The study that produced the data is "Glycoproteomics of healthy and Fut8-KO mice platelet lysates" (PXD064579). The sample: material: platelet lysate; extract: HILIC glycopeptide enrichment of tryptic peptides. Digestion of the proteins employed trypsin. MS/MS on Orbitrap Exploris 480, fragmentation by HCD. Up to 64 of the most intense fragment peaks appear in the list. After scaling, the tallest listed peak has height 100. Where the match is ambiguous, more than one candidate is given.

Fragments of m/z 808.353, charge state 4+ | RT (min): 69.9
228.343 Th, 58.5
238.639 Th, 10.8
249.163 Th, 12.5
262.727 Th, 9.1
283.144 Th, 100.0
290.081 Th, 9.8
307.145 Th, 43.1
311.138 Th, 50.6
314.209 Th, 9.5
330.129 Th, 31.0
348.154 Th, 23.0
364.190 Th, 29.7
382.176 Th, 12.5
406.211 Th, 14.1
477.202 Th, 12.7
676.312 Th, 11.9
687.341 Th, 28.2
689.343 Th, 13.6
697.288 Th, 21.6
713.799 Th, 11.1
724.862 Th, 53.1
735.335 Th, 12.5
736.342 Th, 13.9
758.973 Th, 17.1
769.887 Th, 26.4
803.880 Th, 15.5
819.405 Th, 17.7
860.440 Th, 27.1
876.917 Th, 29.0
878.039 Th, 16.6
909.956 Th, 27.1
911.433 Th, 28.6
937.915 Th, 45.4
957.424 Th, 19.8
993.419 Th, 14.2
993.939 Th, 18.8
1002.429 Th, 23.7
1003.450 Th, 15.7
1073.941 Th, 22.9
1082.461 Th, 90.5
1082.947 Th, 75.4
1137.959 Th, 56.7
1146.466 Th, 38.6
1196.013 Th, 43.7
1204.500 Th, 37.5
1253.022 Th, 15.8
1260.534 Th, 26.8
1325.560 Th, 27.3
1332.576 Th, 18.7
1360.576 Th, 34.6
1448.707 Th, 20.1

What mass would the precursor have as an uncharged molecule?
The value is 3229.383 Da, the product of (m/z − 1.00728) and 4.

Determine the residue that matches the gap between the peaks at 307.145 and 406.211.
The spacing of 99.066 matches valine (V), whose residue mass is 99.068.

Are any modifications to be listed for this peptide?
Yes, the following: carbamidomethylation on C10, carbamidomethylation on C19, carbamidomethylation on C22 and carbamidomethylation on C25.

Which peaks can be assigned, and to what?
y2 +C[Carbamidomethyl]K = 307.145, y3 +V = 406.211, y5 +C[Carbamidomethyl]M = 697.288, y7 +FL = 957.424, y9 +SC[Carbamidomethyl] = 1204.500, y10 +K = 1332.576, y11^2 +H = 735.335, y15^2 = 937.915, y16^2 +E = 1002.429, y17^2 +C[Carbamidomethyl] = 1082.461, y18^2 +Q = 1146.466, y19^2 +V = 1196.013, y20^2 +E = 1260.534, y22^2 +AE = 1360.576, b3 +TVY = 364.190, b17^3 = 676.312, y16-18^2 = 993.419, y16-17^2 = 993.939, y17-17^2 = 1073.941, y18-17^2 = 1137.959, int YF-28 = 283.144, int C[Carbamidomethyl]E = 290.081, int YF = 311.138, int AEE = 330.129, int FAE = 348.154, int YFA = 382.176, int FAEE = 477.202

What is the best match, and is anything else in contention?
TVYFAEEVQC[Carbamidomethyl]EGNSFHKSC[Carbamidomethyl]FLC[Carbamidomethyl]MVC[Carbamidomethyl]K, 99%